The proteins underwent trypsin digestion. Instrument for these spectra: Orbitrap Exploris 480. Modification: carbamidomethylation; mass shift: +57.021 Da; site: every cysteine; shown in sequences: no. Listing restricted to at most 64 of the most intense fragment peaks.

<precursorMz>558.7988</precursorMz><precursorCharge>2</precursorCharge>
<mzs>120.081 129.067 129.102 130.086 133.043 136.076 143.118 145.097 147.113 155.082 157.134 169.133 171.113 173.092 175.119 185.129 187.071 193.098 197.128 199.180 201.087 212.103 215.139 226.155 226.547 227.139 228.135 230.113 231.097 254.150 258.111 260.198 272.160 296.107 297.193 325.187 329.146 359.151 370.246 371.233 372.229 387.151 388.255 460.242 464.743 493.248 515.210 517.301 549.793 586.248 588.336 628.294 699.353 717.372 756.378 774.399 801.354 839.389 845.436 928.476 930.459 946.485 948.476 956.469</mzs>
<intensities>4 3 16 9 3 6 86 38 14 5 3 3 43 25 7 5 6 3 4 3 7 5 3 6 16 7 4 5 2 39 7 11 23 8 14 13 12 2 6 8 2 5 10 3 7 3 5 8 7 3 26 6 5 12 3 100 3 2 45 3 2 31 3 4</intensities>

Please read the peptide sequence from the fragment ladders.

Precursor m/z 558.7988, charge 2+, neutral mass 1115.583 Da.

Start at 19.018 (water plus a proton) and follow the y series from the C-terminus:
y1 147.113: +128.095 = K
y2 260.198: +113.085 = L/I
y3 388.255: +128.057 = Q
y4 517.301: +129.046 = E
y5 588.336: +71.035 = A
y6 717.372: +129.036 = E
y7 774.399: +57.027 = G
y8 845.436: +71.037 = A
y9 946.485: +101.049 = T
What remains between the final y ion and the whole peptide (MH+)? 170.11 = a gap (could be A + V, or G + L/I, in either order)

b series, N-terminal residue first, counted from a proton (1.007):
b2 171.113: +170.106 = a gap (could be A + V, or G + L/I, in either order)
b3 272.160: +101.047 = T

Combined: <gap 170.106>TAGEAEQLK. These steps give only the mass of each gap. Mass does not tell L from I, so L stands for either.

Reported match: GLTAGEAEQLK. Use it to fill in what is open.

GL weighs 170.106, for the gap of 170.106.
Total: 1115.582 Da calculated, 1115.583 Da from the precursor.

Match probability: 0.99
Peak labels:
mz,ion
129.07,int. AG
129.10,y1-H2O
130.09,y1-NH3
143.12,a2
145.10,int. TA-CO
147.11,y1
155.08,int. TA-H2O
171.11,b2
173.09,int. TA
187.07,int. GE
197.13,int. LT-H2O
201.09,int. EA
212.10,int. TAG-H2O
215.14,int. LT
230.11,int. TAG
254.15,b3-H2O
258.11,int. EQ
260.20,y2
272.16,b3
325.19,b4-H2O
329.15,int. AEQ
370.25,y3-H2O
371.23,y3-NH3
387.15,int. GEAE
388.26,y3
464.74,y9-H2O++
517.30,y4
549.79,p-H2O++
588.34,y5
717.37,y6
774.40,y7
839.39,b9-H2O
845.44,y8
928.48,y9-H2O
946.49,y9